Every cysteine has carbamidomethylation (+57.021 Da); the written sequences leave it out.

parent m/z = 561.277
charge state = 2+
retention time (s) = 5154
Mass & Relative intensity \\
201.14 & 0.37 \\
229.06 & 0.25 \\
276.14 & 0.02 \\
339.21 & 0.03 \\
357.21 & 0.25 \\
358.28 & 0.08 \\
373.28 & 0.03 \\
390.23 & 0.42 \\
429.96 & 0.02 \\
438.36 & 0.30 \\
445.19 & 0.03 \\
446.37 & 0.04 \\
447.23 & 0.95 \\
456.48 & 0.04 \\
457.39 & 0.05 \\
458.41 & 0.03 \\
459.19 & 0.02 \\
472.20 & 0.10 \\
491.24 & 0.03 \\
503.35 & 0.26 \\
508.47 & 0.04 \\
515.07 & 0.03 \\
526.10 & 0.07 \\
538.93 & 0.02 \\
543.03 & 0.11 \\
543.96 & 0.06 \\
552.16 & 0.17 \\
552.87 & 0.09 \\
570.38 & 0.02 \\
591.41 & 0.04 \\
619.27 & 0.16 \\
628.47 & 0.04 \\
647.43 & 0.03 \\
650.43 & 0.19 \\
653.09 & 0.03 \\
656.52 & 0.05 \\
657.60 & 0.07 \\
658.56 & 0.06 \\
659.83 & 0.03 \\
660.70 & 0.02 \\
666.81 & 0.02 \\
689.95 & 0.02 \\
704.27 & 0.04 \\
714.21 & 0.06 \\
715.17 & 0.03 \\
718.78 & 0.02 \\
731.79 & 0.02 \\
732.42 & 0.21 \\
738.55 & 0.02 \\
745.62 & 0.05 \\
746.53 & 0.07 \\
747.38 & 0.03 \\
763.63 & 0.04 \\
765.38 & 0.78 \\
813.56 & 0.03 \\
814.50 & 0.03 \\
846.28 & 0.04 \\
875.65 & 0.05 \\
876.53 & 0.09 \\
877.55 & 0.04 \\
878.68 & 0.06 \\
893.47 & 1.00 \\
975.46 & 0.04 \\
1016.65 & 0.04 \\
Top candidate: DIQDFINEK
Probability correct: 99%
Lower-ranked matches: none
Chemical formula: C49H76N12O18
Calculated mass: 1120.5401 Da
Cleavages seen: 7 of 8
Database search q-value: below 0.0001
From protein: Lipoprotein (NWMN_0782, A0A0H3K6X5)
Residues: 256-264
Neutral mass: 1120.539 Da
Assignments: 201.14 = a2, 229.06 = b2, 276.14 = y2, 339.21 = b3-H2O, 357.21 = b3, 358.28 = b3 13C, 373.28 = y3-NH3, 390.23 = y3, 438.36 = y7-H2O++, 447.23 = y7++, 472.20 = b4, 503.35 = y4, 552.16 = p-H2O++, 619.27 = b5, 650.43 = y5, 732.42 = b6, 765.38 = y6, 876.53 = y7-NH3, 877.55 = y7-NH3 13C, 893.47 = y7, 975.46 = b8

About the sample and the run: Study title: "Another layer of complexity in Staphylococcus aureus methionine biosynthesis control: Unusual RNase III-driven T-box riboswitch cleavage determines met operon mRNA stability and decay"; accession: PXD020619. The sample is from Staphylococcus aureus subsp. aureus str. Newman. Sample conditions: strain: Newman; material: cells; medium: chemically defined medium without methionine; treatment: methionine addition after methionine deprivation; dose: 10 mM methionine; time: 240 min after methionine addition; method: Orbitrap Elite, label-free. Peptides were produced with trypsin as the protease. Precursors were fragmented using CID. The fragment scans are low resolution (about ±0.5 m/z).